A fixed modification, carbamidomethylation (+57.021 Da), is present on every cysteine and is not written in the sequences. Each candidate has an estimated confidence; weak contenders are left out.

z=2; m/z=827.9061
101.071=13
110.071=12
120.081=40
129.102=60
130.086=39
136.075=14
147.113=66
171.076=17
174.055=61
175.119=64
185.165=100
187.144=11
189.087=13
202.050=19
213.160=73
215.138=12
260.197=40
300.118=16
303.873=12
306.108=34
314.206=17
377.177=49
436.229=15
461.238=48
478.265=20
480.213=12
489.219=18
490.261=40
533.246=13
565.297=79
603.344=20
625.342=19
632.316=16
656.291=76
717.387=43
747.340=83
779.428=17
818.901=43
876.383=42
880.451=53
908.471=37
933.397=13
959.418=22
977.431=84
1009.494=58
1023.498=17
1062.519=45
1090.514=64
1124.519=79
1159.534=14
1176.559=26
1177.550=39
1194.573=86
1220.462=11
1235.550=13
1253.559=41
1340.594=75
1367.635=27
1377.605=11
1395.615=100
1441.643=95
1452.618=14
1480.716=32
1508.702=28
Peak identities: y1 147.113; y2 260.197; y3 478.265; y4 565.297; y6 779.428; y7 908.471; y8 1023.498; b4 533.246; b5 632.316; b6 747.340; b7 876.383; b8 977.431; b8²⁺ 489.219; b9 1090.514; b10 1177.550; b11 1395.615; b12 1508.702; y1-H2O 129.102; y1-NH3 130.086; y3-NH3 461.238; b8-H2O 959.418; b8-H2O²⁺ 480.213; b10-H2O 1159.534; b11-H2O 1377.605; a9 1062.519; parent-H2O²⁺ 818.901; int TI-CO 187.144; int TI 215.138; int SW[+31.9898] 306.108; Imm-F 120.081
Assignment: FNRDVDETISW[+31.9898]IK - highly likely, 90%
PTMs: dioxidation on W11
Chemical formula: C73H111N19O25
Error: -1.3 ppm
Explained intensity: 47%
Cleavages seen: 9 of 12
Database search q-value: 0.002
Organism: Homo sapiens
Measured neutral mass: 1653.798 Da
Stretches of unproven order: F1-D4

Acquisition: Sampled organism(s): Homo sapiens. Peptides were generated by digestion with trypsin. Spectra were recorded on Q Exactive using HCD fragmentation.